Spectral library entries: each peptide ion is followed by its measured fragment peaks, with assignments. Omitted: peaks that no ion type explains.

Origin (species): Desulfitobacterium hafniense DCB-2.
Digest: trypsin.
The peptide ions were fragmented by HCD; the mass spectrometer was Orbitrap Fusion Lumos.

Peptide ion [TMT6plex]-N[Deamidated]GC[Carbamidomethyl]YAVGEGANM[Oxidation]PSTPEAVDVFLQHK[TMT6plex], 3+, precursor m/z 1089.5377
110.072 39 Imm-H | 136.076 55 Imm-Y | 167.082 80 int. PS-H2O | 181.098 51 int. TP-H2O |
185.093 40 int. PS | 187.072 73 int. GE | 199.108 81 int. TP | 227.103 190 int. PE |
230.171 348 whole tag | 243.110 59 int. GAN | 244.094 110 int. GEG | 262.086 84 int. NM[Oxidation] |
268.130 107 int. VGE-H2O | 286.141 84 int. VGE | 298.141 238 int. PEA | 345.199 634 b1 |
362.172 47 int. DVF | 376.277 423 y1 | 397.210 89 int. PEAV | 512.237 214 int. PSTPE |
513.337 672 y2 | 534.257 50 a3 | 562.252 215 b3 | 611.306 42 int. PEAVDV |
623.385 79 y3-H2O | 624.370 140 y3-NH3 | 641.396 277 y3 | 697.320 210 a4 |
725.315 401 b4 | 754.480 240 y4 | 768.358 231 a5 | 778.342 39 b5-H2O |
796.353 1000 b5 | 867.427 169 a6 | 895.421 708 b6 | 901.549 292 y5 |
952.443 228 b7 | 1000.617 208 y6 | 1053.491 95 a8 | 1081.486 278 b8 |
1115.645 214 y7 | 1138.507 184 b9 | 1181.550 81 a10 | 1209.545 135 b10 |
1214.713 84 y8 | 1285.750 84 y9 | 1295.593 53 a11 | 1323.587 243 b11 |
1406.625 53 b12-CH4SO | 1470.622 40 b12 | 1511.846 212 y11
Confidence: very strong

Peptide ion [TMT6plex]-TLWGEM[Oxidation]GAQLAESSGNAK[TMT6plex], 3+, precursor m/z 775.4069
101.071 117 Imm-Q | 230.171 401 whole tag | 316.098 110 int. GEM[Oxidation]-H2O | 331.220 154 b1 |
334.109 187 int. GEM[Oxidation] | 376.278 477 y1 | 444.305 469 b2 | 447.316 360 y2 |
561.359 220 y3 | 602.390 106 a3 | 618.381 527 y4 | 630.385 627 b3 |
687.406 376 b4 | 705.414 445 y5 | 788.455 182 a5 | 792.446 584 y6 |
816.450 1000 b5 | 899.487 134 b6-CH4SO | 903.478 109 y7-H2O | 904.465 93 y7-NH3 |
921.489 449 y7 | 956.509 251 b7-CH4SO | 963.486 262 b6 | 992.526 409 y8 |
1020.508 363 b7 | 1027.546 210 b8-CH4SO | 1063.550 125 a8 | 1091.545 454 b8 |
1105.610 108 y9 | 1155.606 210 b9-CH4SO | 1219.603 327 b9
Confidence: very strong

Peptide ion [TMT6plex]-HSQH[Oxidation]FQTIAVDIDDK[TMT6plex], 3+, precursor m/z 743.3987
110.072 127 Imm-H | 120.081 222 Imm-F | 230.171 1000 whole tag | 367.231 226 b1 |
368.192 560 b4(2+) | 376.277 863 y1 | 432.720 123 b5-H2O(2+) | 441.727 288 b5(2+) |
454.264 130 b2 | 491.305 487 y2 | 505.756 288 b6(2+) | 547.275 700 b7-H2O(2+) |
582.321 243 b3 | 606.332 433 y3 | 719.417 369 y4 | 735.376 246 b4 |
834.443 539 y5 | 882.444 304 b5 | 933.514 247 y6 | 1004.550 276 y7 |
1010.502 142 b6 | 1093.541 176 b7-H2O
Confidence: strong

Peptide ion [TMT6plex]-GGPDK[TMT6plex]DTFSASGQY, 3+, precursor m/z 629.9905
101.071 83 Imm-Q | 117.066 70 int. SG-CO | 120.081 245 Imm-F | 136.076 477 Imm-Y |
145.061 154 int. SG | 159.077 72 int. SA | 182.082 474 y1 | 186.088 164 int. GQ |
230.171 290 whole tag | 273.121 79 int. SGQ | 287.193 66 b1 | 292.131 223 y2-H2O |
293.114 520 y2-NH3 | 344.215 144 b2 | 350.136 157 y3-NH3 | 457.282 223 b5(2+) |
514.795 1000 b6(2+) | 556.297 318 b4 | 556.319 69 b7-H2O(2+) | 565.320 580 b7(2+) |
638.854 411 b8(2+) | 639.356 435 b8(2+) isotope | 673.365 537 b9-H2O(2+) | 673.866 546 b9-H2O(2+) isotope |
682.370 574 b9(2+) | 682.872 630 b9(2+) isotope | 708.884 109 b10-H2O(2+) | 709.385 141 b10-H2O(2+) isotope |
717.889 283 b10(2+) | 718.390 370 b10(2+) isotope | 752.399 103 b11-H2O(2+) | 752.901 145 b11-H2O(2+) isotope |
761.405 150 b11(2+) | 761.906 239 b11(2+) isotope | 780.911 53 b12-H2O(2+) | 781.412 86 b12-H2O(2+) isotope |
789.917 103 b12(2+) | 790.418 188 b12(2+) isotope
Confidence: very strong

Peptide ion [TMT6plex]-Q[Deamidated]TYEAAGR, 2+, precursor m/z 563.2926
102.055 154 Imm-E | 136.076 220 Imm-Y | 158.093 381 y1-NH3 | 175.120 682 y1 |
215.115 354 y2-NH3 | 230.171 481 whole tag | 232.142 94 y2 | 286.152 185 y3-NH3 |
303.179 112 y3 | 331.219 218 a1 | 359.214 345 b1 | 374.216 507 y4 |
394.163 126 int. TYE | 460.263 374 b2 | 595.331 148 a3 | 623.326 376 b3 |
666.325 99 y6 | 724.374 230 a4 | 752.369 1000 b4 | 767.370 441 y7 |
795.412 97 a5 | 823.407 542 b5 | 894.446 227 b6 | 951.466 165 b7
Confidence: very strong